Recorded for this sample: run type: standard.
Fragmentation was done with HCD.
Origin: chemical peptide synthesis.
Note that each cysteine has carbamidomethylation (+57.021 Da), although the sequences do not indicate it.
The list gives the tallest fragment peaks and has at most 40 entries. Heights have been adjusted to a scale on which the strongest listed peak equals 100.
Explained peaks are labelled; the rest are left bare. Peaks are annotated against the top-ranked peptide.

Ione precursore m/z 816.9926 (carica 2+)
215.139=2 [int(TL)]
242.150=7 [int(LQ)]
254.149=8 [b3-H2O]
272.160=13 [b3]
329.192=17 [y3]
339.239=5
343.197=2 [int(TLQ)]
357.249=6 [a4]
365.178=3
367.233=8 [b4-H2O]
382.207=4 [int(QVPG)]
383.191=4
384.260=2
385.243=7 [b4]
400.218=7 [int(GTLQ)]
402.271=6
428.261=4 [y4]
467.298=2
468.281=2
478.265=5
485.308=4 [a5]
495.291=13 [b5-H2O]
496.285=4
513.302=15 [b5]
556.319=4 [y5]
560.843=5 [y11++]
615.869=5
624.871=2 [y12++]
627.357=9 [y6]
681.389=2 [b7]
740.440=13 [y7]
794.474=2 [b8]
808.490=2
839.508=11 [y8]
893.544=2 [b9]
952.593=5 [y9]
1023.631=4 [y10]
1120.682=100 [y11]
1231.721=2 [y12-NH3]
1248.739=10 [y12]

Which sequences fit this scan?
LGTLQPALVLAQVPGR [very high]